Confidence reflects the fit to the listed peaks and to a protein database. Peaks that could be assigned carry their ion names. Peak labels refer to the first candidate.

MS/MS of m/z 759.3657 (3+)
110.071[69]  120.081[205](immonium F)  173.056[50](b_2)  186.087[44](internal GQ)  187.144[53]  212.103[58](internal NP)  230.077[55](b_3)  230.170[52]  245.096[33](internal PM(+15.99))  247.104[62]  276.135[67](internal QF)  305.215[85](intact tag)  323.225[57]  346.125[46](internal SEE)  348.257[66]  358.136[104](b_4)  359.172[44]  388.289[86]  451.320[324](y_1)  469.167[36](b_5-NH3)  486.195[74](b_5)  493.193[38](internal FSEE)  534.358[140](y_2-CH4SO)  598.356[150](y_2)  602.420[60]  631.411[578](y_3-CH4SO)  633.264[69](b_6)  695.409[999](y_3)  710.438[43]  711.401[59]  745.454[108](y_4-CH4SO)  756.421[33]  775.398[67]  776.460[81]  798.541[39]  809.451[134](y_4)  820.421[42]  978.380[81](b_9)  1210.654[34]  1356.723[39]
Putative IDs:
#1 DGGQQFSEEFQTLNPM(+15.99)K(+304.21) (very strong, 98%)
Elemental formula: C92[13C]7H151N23[15N]2O34S | Theoretical neutral mass: 2275.0752 Da | Precursor error: +0.1 ppm | Backbone bonds with an ion: 10 of 16 | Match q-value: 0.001 | Precursor neutral mass: 2275.075 Da

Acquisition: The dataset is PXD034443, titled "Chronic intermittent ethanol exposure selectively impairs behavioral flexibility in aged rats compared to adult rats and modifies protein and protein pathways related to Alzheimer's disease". Organism(s): Rattus norvegicus. Conditions of this sample: material: hippocampus; time: young adult (8 weeks old at start); tmt mix: ethanol gavage and water gavage rats; fraction: 12. The sample was digested using trypsin. Note that the instrument was Q Exactive HF.